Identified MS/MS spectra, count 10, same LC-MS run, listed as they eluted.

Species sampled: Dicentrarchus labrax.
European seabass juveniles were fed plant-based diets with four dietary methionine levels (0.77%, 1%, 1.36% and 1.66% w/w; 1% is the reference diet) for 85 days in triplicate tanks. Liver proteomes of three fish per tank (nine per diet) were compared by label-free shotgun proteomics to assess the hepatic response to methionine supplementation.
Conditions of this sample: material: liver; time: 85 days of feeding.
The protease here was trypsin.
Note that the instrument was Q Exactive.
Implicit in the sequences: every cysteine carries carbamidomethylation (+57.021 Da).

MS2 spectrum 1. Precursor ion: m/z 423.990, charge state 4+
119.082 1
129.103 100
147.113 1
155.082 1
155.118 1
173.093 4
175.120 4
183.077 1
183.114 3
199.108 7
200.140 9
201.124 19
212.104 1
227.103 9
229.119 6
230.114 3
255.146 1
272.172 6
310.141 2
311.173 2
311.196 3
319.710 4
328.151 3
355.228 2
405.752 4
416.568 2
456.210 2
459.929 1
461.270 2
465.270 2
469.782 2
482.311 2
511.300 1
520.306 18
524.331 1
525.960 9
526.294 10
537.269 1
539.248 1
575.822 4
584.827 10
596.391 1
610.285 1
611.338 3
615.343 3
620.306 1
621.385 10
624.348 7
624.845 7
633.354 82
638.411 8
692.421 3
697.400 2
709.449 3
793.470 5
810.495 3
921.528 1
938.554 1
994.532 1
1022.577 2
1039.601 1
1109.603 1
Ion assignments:
175.120  y1
272.172  y2
638.411  y5
319.710  y5^2
709.449  y6
355.228  y6^2
810.495  y7
405.752  y7^2
938.554  y8
469.782  y8^2
1039.601  y9
520.306  y9^2
584.827  y10^2
633.354  y11^2
697.400  y12^2
465.270  y12^3
229.119  b2
255.146  y2-NH3
524.331  y4-NH3
621.385  y5-NH3
311.196  y5-NH3^2
692.421  y6-NH3
793.470  y7-NH3
921.528  y8-NH3
461.270  y8-NH3^2
1022.577  y9-NH3
511.300  y9-H2O^2
575.822  y10-H2O^2
624.348  y11-H2O^2
624.845  y11-NH3^2
201.124  a2
155.082  int(TA-H2O)
173.093  int(TA)
199.108  int(PE-CO)
200.140  int(AK)
212.104  int(TQ-H2O)
227.103  int(PE)
230.114  int(TQ)
310.141  int(PET-H2O)
328.151  int(PET)
456.210  int(PETQ)
Best match: VEAKPETQTAPLRPR
P(correct): 99%
Mods: none
Share of listed intensity explained: 64%

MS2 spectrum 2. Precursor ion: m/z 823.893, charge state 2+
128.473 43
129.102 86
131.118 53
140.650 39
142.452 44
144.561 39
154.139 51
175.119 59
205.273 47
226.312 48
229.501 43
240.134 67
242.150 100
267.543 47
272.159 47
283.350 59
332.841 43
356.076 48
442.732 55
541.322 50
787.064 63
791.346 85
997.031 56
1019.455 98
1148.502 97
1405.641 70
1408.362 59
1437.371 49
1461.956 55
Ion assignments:
175.119  y1
791.346  y6
1019.455  y8
1148.502  y9
1405.641  y11
242.150  b2
Best match: LQEKEDLCNLNDR
P(correct): 90%
Mods: only the fixed ones
Share of listed intensity explained: 30%

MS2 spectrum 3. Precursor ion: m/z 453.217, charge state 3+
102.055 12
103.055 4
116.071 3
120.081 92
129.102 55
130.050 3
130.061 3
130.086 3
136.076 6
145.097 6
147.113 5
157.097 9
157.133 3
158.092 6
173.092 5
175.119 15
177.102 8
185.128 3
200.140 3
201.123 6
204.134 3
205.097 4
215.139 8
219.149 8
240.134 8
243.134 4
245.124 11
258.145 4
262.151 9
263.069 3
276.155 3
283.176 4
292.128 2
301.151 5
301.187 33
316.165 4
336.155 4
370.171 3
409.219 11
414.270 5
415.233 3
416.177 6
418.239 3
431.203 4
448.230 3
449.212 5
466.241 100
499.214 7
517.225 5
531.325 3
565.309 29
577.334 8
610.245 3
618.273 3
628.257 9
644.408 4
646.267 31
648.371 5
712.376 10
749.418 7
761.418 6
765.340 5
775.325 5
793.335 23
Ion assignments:
175.119  y1
262.151  y2
409.219  y3
466.241  y4
565.309  y5
712.376  y6
301.151  b3
416.177  b4
517.225  b5
646.267  b6
793.335  b7
158.092  y1-NH3
245.124  y2-NH3
448.230  y4-H2O
449.212  y4-NH3
499.214  b5-H2O
628.257  b6-H2O
775.325  b7-H2O
618.273  a6
765.340  a7
129.102  int(VG-CO)
157.097  int(VG)
177.102  int(GF-CO)
205.097  int(GF)
292.128  int(GFS)
102.055  Imm-E
120.081  Imm-F
Best match: KGDDTEFVGFSR
P(correct): 99%
Mods: none
Share of listed intensity explained: 72%

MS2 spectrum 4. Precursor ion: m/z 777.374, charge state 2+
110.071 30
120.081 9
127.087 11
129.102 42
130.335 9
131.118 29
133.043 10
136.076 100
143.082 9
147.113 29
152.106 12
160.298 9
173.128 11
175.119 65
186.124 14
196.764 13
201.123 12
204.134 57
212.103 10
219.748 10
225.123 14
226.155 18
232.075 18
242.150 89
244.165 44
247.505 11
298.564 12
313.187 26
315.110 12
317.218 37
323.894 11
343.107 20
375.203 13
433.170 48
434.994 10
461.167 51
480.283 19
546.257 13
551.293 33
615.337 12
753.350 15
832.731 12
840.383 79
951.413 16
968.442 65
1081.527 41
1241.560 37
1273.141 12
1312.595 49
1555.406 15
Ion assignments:
175.119  y1
551.293  y4
753.350  y6
840.383  y7
968.442  y8
1081.527  y9
1241.560  y10
1312.595  y11
242.150  b2
313.187  b3
951.413  y8-NH3
225.123  b2-NH3
232.075  int(AC)
133.043  Imm-C(cam)
136.076  Imm-Y
Best match: LQACLQSSDVNYR
P(correct): 99%
Mods: only the fixed ones
Share of listed intensity explained: 49%

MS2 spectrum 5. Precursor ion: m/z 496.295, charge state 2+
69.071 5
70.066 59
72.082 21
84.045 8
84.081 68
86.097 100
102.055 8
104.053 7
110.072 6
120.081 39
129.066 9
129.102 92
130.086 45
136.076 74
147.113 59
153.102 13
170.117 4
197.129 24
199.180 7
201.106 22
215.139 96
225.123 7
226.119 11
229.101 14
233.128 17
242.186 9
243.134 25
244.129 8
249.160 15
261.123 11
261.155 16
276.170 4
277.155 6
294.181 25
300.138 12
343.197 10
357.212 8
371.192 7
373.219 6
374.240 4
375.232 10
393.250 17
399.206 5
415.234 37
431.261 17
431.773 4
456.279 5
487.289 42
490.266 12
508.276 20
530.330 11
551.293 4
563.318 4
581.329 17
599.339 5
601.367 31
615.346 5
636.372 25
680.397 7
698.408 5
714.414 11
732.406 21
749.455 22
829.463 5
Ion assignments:
147.113  y1
294.181  y2
393.250  y3
508.276  y4
636.372  y5
749.455  y6
375.232  y6^2
431.773  y7^2
243.134  b2
599.339  b5
698.408  b6
129.102  y1-H2O
130.086  y1-NH3
276.170  y2-H2O
277.155  y2-NH3
490.266  y4-H2O
225.123  b2-H2O
581.329  b5-H2O
680.397  b6-H2O
102.055  a1
215.139  a2
487.289  parent-H2O^2
242.186  int(IK)
244.129  int(KD)
343.197  int(KDV)
357.212  int(IKD)
456.279  int(IKDV)
72.082  Imm-V
84.045  Imm-E-H2O
84.081  Imm-K-NH3
86.097  Imm-L/I
120.081  Imm-F
Best match: EIIKDVFK
P(correct): 99%
Mods: none
Share of listed intensity explained: 63%

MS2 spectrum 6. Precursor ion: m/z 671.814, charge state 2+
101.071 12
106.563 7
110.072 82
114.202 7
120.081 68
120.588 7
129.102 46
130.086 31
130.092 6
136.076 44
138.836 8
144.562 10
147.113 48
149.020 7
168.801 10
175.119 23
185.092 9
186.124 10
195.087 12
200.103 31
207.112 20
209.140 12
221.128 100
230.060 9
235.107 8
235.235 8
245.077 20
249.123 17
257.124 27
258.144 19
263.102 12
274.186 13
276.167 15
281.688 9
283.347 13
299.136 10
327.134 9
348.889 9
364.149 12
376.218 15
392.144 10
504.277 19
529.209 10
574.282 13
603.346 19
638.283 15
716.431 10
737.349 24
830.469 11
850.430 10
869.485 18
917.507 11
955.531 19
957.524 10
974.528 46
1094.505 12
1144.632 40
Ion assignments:
147.113  y1
376.218  y3
638.283  y5
737.349  y6
850.430  y7
1094.505  y9
249.123  b2
364.149  b3
129.102  y1-H2O
130.086  y1-NH3
258.144  y2-NH3
574.282  y5-CH4SO
221.128  a2
392.144  int(FDE)
101.071  Imm-Q
120.081  Imm-F
Best match: TFDEIVM[Oxidation]DTQK
P(correct): 99%
Mods: oxidation on M7
Share of listed intensity explained: 40%

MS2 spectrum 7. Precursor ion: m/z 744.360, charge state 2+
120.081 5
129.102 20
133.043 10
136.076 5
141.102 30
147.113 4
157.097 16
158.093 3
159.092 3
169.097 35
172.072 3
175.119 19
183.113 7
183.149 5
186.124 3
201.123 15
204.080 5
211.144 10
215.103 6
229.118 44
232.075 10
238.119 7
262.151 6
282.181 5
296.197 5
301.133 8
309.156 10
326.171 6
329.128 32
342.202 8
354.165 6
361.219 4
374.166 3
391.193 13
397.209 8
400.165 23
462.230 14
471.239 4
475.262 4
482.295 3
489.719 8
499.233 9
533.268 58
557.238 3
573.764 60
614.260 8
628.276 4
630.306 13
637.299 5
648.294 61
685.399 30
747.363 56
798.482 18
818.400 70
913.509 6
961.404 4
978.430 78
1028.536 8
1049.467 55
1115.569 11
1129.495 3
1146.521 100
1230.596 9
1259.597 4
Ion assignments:
175.119  y1
391.193  y3
462.230  y4
533.268  y5
648.294  y6
747.363  y7
818.400  y8
978.430  y9
489.719  y9^2
1049.467  y10
1146.521  y11
573.764  y11^2
1259.597  y12
630.306  y12^2
229.118  b2
342.202  b3
158.093  y1-NH3
374.166  y3-NH3
961.404  y9-NH3
1129.495  y11-NH3
201.123  a2
141.102  int(PA-CO)
169.097  int(PA)
183.149  int(LP-CO)
204.080  int(AC-CO)
211.144  int(LP)
215.103  int(VD)
232.075  int(AC)
282.181  int(LPA)
326.171  int(DLP)
329.128  int(PAC)
397.209  int(DLPA)
400.165  int(PACA)
499.233  int(PACAV)
614.260  int(PACAVD)
133.043  Imm-C(cam)
Best match: LDLPACAVDAASER
P(correct): 99%
Mods: only the fixed ones
Share of listed intensity explained: 81%

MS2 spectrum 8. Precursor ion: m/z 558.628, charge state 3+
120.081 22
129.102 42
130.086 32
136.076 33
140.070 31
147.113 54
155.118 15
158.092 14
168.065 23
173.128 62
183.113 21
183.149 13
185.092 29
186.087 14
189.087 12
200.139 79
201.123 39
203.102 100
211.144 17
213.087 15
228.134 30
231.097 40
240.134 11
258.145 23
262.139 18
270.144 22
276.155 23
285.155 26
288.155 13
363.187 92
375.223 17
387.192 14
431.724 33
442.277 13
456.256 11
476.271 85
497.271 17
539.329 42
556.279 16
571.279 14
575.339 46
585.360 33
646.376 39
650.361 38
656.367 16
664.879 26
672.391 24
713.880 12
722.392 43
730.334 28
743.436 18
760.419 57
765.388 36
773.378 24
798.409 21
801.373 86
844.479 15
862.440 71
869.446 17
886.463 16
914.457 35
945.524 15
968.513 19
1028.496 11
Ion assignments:
147.113  y1
276.155  y2
363.187  y3
476.271  y4
575.339  y5
646.376  y6
760.419  y7
664.879  y12^2
722.392  y13^2
231.097  b2
730.334  b6
801.373  b7
914.457  b8
1028.496  b9
129.102  y1-H2O
130.086  y1-NH3
258.145  y2-H2O
656.367  y12-NH3^2
713.880  y13-NH3^2
213.087  b2-H2O
203.102  a2
773.378  a7
886.463  a8
158.092  int(NA-CO)
173.128  int(IS-CO)
183.113  int(IS-H2O)
186.087  int(NA)
200.139  int(IN-CO)
201.123  int(IS)
228.134  int(IN)
285.155  int(NAV)
456.256  int(LRDA)
Best match: TEDLRDAINAVISEK
P(correct): 99%
Mods: none
Share of listed intensity explained: 63%

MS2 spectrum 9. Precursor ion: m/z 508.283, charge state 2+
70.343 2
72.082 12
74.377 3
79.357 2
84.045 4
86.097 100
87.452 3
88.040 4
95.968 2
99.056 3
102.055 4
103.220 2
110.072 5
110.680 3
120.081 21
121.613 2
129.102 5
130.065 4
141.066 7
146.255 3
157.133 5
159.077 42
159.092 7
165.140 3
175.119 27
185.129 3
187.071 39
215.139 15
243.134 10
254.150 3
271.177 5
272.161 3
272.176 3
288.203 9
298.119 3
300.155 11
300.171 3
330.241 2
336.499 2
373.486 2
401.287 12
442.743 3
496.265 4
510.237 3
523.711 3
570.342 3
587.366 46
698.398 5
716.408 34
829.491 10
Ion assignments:
175.119  y1
288.203  y2
401.287  y3
587.366  y4
716.408  y5
829.491  y6
187.071  b2
300.155  b3
271.177  y2-NH3
570.342  y4-NH3
698.398  y5-H2O
88.040  a1
159.077  a2
272.161  a3
157.133  int(AL-CO)
185.129  int(AL)
215.139  int(LE-CO)
243.134  int(LE)
272.176  int(WL-CO)
300.171  int(WL)
84.045  Imm-E-H2O
86.097  Imm-L/I
102.055  Imm-E
159.092  Imm-W
Best match: DALEWLIR
P(correct): 99%
Mods: none
Share of listed intensity explained: 79%

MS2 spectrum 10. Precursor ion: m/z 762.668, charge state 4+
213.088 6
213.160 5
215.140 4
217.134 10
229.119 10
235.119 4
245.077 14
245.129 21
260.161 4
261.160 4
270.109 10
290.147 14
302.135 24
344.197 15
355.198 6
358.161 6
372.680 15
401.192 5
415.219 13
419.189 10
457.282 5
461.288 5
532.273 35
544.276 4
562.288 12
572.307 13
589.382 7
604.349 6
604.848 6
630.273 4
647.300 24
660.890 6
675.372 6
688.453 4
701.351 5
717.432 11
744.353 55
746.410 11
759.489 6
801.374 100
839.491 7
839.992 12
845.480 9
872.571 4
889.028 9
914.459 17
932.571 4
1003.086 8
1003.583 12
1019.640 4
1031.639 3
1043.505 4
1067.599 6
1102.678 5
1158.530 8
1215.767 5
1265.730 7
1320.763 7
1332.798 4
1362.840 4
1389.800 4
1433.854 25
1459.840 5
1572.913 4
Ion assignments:
290.147  y2
419.189  y3
532.273  y4
647.300  y5
744.353  y6
372.680  y6^2
801.374  y7
401.192  y7^2
914.459  y8
1043.505  y9
1158.530  y10
302.135  b3
415.219  b4
562.288  b5
675.372  b6
746.410  b7
845.480  b8
604.349  b11^2
1320.763  b12
660.890  b12^2
1433.854  b13
717.432  b13^2
839.491  b15^2
889.028  b16^2
1003.086  b18^2
1067.599  b19^2
630.273  y5-NH3
544.276  b5-H2O
213.088  int(PD)
213.160  int(VL)
217.134  int(PF-CO)
229.119  int(LD)
235.119  int(PH)
245.077  int(DE)
245.129  int(PF)
261.160  int(LF)
270.109  int(GPD)
344.197  int(PFV)
358.161  int(LDE)
457.282  int(IPFV)
461.288  int(PHII)
572.307  int(PFVLD)
701.351  int(PFVLDE)
604.848  b11^2+i
839.992  b15^2+i
1003.583  b18^2+i
Best match: SDVLFLAVKPHIIPFVLDEIGPDIEDR
P(correct): 99%
Mods: none
Share of listed intensity explained: 88%